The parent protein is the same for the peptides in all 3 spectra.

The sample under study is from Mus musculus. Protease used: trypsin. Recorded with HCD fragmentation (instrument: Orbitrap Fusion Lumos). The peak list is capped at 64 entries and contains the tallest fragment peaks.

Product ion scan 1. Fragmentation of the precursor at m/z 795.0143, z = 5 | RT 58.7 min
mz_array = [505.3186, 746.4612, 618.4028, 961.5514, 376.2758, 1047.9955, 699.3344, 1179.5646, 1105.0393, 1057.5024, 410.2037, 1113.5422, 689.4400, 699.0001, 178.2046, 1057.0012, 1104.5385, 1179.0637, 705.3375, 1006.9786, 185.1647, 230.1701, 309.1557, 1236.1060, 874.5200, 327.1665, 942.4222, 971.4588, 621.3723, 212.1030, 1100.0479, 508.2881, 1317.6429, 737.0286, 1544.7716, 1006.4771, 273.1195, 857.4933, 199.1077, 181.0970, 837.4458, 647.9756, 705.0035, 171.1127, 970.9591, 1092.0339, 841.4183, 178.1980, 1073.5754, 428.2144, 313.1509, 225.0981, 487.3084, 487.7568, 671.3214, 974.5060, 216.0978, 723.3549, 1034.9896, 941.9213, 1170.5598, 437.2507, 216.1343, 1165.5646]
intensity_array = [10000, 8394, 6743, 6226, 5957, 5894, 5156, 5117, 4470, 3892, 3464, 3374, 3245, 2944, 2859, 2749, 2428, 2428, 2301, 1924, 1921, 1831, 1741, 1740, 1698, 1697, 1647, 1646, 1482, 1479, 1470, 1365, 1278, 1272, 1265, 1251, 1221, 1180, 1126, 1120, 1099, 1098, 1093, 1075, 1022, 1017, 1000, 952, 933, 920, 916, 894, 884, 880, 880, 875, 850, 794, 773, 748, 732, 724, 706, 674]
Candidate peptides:
#1 VISHAISEHVEDAGVHSGDATLMLPTQTISQGAIEK[TMT6plex] (99%)
What each peak is:
- 376.2758: y1
- 505.3186: y2
- 618.4028: y3
- 689.4400: y4
- 746.4612: y5
- 874.5200: y6
- 961.5514: y7
- 437.2507: b4
- 508.2881: b5
- 621.3723: b6
- 837.4458: b8
- 974.5060: b9
- 487.7568: b9^2
- 1073.5754: b10
- 1317.6429: b12
- 723.3549: b14^2
- 1544.7716: b15
- 841.4183: b16^2
- 970.9591: b19^2
- 1006.4771: b20^2
- 671.3214: b20^3
- 1057.0012: b21^2
- 705.0035: b21^3
- 1113.5422: b22^2
- 1179.0637: b23^2
- 487.3084: y2-18
- 857.4933: y6-17
- 1047.9955: b21-18^2
- 1104.5385: b22-18^2
- 185.1647: a2
- 171.1127: int. PT-28
- 181.0970: int. PT-18
- 199.1077: int. PT
- 216.0978: int. SQ
- 225.0981: int. SH
- 273.1195: int. SQG
- 309.1557: int. PTQ-18
- 327.1665: int. PTQ
- 428.2144: int. PTQT
- 230.1701: cleaved tag
- 705.3375: b21^3 13C
- 971.4588: b19^2 13C
- 1006.9786: b20^2 13C
- 1057.5024: b21^2 13C
- 1105.0393: b22-18^2 13C
- 1179.5646: b23^2 13C

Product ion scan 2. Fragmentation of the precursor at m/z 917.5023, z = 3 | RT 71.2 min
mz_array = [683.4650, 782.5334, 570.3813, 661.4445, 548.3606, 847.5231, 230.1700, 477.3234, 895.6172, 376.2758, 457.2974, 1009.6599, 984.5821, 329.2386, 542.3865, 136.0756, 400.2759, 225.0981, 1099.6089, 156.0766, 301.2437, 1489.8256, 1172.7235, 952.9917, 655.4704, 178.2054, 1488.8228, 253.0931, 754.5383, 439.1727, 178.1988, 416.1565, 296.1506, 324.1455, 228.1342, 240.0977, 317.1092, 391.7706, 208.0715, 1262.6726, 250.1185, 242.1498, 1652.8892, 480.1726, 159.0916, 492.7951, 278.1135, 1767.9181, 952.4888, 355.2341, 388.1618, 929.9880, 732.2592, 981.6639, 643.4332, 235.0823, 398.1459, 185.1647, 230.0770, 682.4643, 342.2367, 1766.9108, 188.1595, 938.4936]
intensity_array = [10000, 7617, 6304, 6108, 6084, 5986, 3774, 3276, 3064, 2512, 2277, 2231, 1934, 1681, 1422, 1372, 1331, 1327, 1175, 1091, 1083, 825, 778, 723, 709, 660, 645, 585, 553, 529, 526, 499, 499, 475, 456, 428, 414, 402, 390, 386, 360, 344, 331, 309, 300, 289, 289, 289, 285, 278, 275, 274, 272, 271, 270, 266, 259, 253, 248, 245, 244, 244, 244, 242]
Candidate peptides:
#1 [TMT6plex]-VAGLLVLNYSNDYN[Deamidated]HWLATK[TMT6plex] (99%)
What each peak is:
- 376.2758: y1
- 477.3234: y2
- 548.3606: y3
- 661.4445: y4
- 847.5231: y5
- 984.5821: y6
- 492.7951: y6^2
- 1099.6089: y7
- 1262.6726: y8
- 329.2386: b1
- 400.2759: b2
- 457.2974: b3
- 570.3813: b4
- 683.4650: b5
- 782.5334: b6
- 895.6172: b7
- 1009.6599: b8
- 1172.7235: b9
- 1488.8228: b12
- 1766.9108: b14
- 952.4888: b15^2
- 643.4332: y4-18
- 301.2437: a1
- 542.3865: a4
- 655.4704: a5
- 754.5383: a6
- 981.6639: a8
- 225.0981: int. N[Deamidated]H-28
- 228.1342: int. LN
- 230.0770: int. ND
- 242.1498: int. AGL
- 250.1185: int. NY-28
- 253.0931: int. N[Deamidated]H
- 278.1135: int. NY
- 296.1506: int. HW-28
- 317.1092: int. SND
- 324.1455: int. HW
- 355.2341: int. AGLL
- 416.1565: int. YN[Deamidated]H
- 439.1727: int. N[Deamidated]HW
- 480.1726: int. YSND
- 136.0756: Y immonium
- 159.0916: W immonium
- 230.1700: cleaved tag
- 1489.8256: b12 13C
- 1767.9181: b14 13C

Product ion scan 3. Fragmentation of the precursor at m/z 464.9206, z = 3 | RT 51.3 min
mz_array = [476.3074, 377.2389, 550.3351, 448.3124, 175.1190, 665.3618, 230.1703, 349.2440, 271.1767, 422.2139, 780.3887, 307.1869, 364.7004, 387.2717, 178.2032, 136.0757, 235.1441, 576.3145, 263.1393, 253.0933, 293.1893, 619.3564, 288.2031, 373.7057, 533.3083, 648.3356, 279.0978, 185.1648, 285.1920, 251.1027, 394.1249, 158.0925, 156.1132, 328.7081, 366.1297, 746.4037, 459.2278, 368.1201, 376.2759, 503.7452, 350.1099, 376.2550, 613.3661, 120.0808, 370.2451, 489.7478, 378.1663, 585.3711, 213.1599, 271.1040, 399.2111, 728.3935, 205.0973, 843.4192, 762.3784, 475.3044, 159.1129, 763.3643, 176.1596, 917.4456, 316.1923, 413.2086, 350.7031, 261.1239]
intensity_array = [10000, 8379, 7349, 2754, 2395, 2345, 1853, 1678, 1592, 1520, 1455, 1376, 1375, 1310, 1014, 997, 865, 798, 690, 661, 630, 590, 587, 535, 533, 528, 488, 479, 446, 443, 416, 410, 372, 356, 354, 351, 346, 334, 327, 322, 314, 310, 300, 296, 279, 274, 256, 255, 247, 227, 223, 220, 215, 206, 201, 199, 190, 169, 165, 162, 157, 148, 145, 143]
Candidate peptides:
#1 [TMT6plex]-FVHDN[Deamidated]YVIR (99%)
What each peak is:
- 175.1190: y1
- 288.2031: y2
- 387.2717: y3
- 550.3351: y4
- 665.3618: y5
- 780.3887: y6
- 917.4456: y7
- 459.2278: y7^2
- 377.2389: b1
- 476.3074: b2
- 613.3661: b3
- 307.1869: b3^2
- 728.3935: b4
- 364.7004: b4^2
- 843.4192: b5
- 422.2139: b5^2
- 503.7452: b6^2
- 158.0925: y1-17
- 271.1767: y2-17
- 370.2451: y3-17
- 533.3083: y4-17
- 648.3356: y5-17
- 762.3784: y6-18
- 763.3643: y6-17
- 413.2086: b5-18^2
- 349.2440: a1
- 448.3124: a2
- 585.3711: a3
- 185.1648: int. VI-28
- 213.1599: int. VI
- 235.1441: int. YV-28
- 251.1027: int. N[Deamidated]Y-28
- 253.0933: int. HD
- 263.1393: int. YV
- 279.0978: int. N[Deamidated]Y
- 368.1201: int. HDN[Deamidated]
- 378.1663: int. N[Deamidated]YV
- 394.1249: int. DN[Deamidated]Y
- 120.0808: F immonium
- 136.0757: Y immonium
- 230.1703: cleaved tag

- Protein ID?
  Carbamoyl-phosphate synthase [ammonia], mitochondrial (Cps1, Q8C196).

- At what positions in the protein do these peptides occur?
  VAGLLVLNYSNDYNHWLATK (128-147), VISHAISEHVEDAGVHSGDATLMLPTQTISQGAIEK (1187-1222), FVHDNYVIR (1445-1453).

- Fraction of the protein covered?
  Covered residues: 65/1500 (4%).